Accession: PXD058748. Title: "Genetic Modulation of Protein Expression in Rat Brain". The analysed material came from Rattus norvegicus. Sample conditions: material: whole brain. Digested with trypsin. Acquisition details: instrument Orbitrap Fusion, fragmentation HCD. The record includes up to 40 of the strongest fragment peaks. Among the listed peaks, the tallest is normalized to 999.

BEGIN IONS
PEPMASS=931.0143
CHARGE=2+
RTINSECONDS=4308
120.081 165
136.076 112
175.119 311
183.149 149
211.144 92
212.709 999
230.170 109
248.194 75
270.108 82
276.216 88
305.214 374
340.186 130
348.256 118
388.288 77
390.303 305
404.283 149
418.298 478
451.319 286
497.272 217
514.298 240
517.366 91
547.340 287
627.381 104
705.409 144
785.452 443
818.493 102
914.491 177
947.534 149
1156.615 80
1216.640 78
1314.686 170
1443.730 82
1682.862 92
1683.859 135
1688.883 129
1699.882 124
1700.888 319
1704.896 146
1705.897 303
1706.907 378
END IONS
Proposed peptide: (tmtpro)-LEGTLEEASLPLER - 99%
Chemical formula: C75[13C]7H138N18[15N]2O28
Explained intensity: 51%
Species: Rattus norvegicus
Order taken from the database: G3-T4, A8-S9, P11-E13
Interpreted peaks:
175.119,y1 +R
514.298,y4 +PLE
627.381,y5 +L
785.452,y7 +AS
914.491,y8 +E
1156.615,y10 +LE
1314.686,y12 +GT
1443.730,y13 +E
418.298,b1 +(tmtpro)-L
547.340,b2 +E
705.409,b4 +GT
818.493,b5 +L
947.534,b6 +E
497.272,y4-NH3
1216.640,b9-H2O
390.303,a1
183.149,internal LP-CO
211.144,internal LP
340.186,internal PLE
305.214,intact tag